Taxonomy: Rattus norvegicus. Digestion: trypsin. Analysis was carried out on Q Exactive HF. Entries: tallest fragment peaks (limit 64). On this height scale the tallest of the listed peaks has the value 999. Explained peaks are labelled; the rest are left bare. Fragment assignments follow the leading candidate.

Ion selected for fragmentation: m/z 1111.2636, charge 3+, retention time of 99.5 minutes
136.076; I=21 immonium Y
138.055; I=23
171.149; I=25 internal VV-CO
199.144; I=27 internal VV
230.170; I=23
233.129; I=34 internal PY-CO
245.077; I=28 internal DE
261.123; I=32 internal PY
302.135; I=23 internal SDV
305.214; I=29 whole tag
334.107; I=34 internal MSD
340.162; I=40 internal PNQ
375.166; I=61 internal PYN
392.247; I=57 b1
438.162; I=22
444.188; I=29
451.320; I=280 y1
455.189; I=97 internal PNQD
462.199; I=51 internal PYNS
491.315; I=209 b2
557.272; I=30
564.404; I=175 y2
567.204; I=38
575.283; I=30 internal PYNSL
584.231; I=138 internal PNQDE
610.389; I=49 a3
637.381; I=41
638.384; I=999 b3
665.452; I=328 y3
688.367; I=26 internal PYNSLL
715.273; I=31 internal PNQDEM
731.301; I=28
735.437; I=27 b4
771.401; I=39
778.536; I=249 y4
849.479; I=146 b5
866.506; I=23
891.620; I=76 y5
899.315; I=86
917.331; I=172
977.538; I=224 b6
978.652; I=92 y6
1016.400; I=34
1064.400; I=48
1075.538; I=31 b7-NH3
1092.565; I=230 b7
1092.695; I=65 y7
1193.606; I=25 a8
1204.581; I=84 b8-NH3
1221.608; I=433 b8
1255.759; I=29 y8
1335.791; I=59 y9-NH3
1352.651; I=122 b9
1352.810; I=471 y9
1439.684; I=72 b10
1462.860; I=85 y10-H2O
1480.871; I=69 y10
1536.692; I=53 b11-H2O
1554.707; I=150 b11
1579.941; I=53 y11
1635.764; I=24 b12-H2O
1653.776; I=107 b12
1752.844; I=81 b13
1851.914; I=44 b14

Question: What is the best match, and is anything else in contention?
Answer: (+304.21)-SVFPNQDEMSDVVVQPYNSLLTLK(+304.21)
Confidence: secure